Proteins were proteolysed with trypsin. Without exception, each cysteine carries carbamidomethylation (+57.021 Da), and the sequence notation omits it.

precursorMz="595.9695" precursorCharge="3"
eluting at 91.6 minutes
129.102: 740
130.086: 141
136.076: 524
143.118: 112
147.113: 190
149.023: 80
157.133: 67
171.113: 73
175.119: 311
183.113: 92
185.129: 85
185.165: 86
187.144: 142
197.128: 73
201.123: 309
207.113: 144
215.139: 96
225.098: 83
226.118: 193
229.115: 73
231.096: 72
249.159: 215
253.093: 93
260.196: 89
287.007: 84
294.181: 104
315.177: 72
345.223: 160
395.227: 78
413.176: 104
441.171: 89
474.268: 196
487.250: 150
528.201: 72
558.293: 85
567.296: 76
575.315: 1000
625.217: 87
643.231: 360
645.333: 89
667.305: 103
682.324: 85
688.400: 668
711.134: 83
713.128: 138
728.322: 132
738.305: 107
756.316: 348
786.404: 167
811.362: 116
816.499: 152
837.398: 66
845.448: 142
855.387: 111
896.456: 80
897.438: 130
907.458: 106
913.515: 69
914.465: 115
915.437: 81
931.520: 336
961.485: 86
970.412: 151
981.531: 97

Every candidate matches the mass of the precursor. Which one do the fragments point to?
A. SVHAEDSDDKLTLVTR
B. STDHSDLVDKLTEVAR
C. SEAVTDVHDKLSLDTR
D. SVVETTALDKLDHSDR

B: STDHSDLVDKLTEVAR. Matching the b and y ions to the spectrum gives 1 for A, 13 for B, 2 for C and 1 for D.

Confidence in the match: 99%
Identified fragments: int VA-CO (143.118), int VA (171.113), y1 (175.119), int LT-CO (187.144), int LT-H2O (197.128), int LT (215.139), int HS (225.098), int TE (231.096), int DH (253.093), y3 (345.223), a4 (413.176), b4 (441.171), y4 (474.268), b5 (528.201), y5-NH3 (558.293), y5 (575.315), b6-H2O (625.217), b6 (643.231), y6 (688.400), a7 (728.322), b7-H2O (738.305), b7 (756.316), y7 (816.499), b8 (855.387), y8-H2O (913.515), y8 (931.520), b9 (970.412)
Probably co-isolated: LYQVEYTFK [z=2] - y1 (147.113), y2 (294.181), y3 (395.227), y6 (786.404), b7 (897.438), y7 (914.465)